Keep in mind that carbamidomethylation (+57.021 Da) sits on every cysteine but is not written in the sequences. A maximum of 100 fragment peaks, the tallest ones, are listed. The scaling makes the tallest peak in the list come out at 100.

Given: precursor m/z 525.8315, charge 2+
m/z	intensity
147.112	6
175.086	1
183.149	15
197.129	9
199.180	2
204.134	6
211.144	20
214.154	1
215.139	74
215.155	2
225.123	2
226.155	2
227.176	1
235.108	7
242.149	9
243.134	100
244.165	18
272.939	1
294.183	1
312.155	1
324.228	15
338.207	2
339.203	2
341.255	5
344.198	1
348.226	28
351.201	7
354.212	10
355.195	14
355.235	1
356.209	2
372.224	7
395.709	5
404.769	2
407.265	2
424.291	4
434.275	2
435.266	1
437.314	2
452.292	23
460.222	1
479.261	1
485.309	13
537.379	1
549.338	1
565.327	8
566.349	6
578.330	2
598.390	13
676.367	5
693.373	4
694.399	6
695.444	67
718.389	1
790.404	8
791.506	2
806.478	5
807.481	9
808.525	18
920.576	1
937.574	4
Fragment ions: y1 = 147.11, y2 = 244.17, y3 = 372.22, y4 = 485.31, y5 = 598.39, y6 = 695.44, y6++ = 348.23, y7 = 808.53, y7++ = 404.77, y8 = 937.57, b2 = 243.13, b5 = 566.35, y2-H2O = 226.16, y3-H2O = 354.21, y3-NH3 = 355.20, y7-NH3 = 791.51, b2-H2O = 225.12, b3-H2O = 338.21, b4-H2O = 435.27, a2 = 215.14, internal-LP-CO = 183.15, internal-LI-CO = 199.18, internal-LP = 211.14, internal-IQ-CO = 214.15, internal-LI = 227.18, internal-IQ = 242.15, internal-LPL = 324.23, internal-IQP = 339.20, internal-LIQ = 355.24, internal-LPLI = 437.31, internal-PLIQP = 549.34
First choice: LELPLIQPK
Confidence: 99%
Formula: C50H87N11O13; Mass error: -0.0 ppm; Bond coverage: 8 of 8; Protein: Stress response protein (B9G79_17175, A0A1Z3NCK0)

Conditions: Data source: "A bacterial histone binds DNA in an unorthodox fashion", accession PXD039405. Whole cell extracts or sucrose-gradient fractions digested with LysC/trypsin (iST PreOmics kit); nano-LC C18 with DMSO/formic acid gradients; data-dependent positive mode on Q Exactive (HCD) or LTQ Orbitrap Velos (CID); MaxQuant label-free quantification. Digestion: trypsin. Fragmentation by HCD.